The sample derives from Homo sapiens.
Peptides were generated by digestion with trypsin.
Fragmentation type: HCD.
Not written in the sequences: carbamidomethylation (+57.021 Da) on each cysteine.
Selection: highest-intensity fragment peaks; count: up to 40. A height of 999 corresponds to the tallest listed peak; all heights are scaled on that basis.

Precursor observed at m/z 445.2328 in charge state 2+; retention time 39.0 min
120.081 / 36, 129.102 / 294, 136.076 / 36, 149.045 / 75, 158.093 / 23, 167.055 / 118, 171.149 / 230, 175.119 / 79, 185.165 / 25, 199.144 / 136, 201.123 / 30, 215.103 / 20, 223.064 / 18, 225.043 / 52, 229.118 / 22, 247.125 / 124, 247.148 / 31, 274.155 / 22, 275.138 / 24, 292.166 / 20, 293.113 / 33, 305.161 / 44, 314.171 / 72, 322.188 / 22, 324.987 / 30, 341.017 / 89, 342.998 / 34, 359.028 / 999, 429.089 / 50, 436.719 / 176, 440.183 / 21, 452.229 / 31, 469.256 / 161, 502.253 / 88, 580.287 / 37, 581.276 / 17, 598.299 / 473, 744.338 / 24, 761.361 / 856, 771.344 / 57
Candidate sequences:
* KYEFFR [near certain, 99%]
Mods: none
Formula: C44H60N10O10
Precursor error: +1.9 ppm
Protein: E3 ubiquitin-protein ligase NEDD4 (NEDD4, P46934)
Order not shown by the fragments: none
Fragment ions:
- y1, 175.12
- y2, 322.19
- y3, 469.26
- y4, 598.30
- y5, 761.36
- b2, 292.17
- y1-17, 158.09
- y2-17, 305.16
- y3-17, 452.23
- y4-18, 580.29
- y4-17, 581.28
- y5-17, 744.34
- b2-18, 274.16
- b2-17, 275.14
- parent-17(2+), 436.72
- int. YE, 293.11
- int. YEF, 440.18
- immonium F, 120.08
- immonium Y, 136.08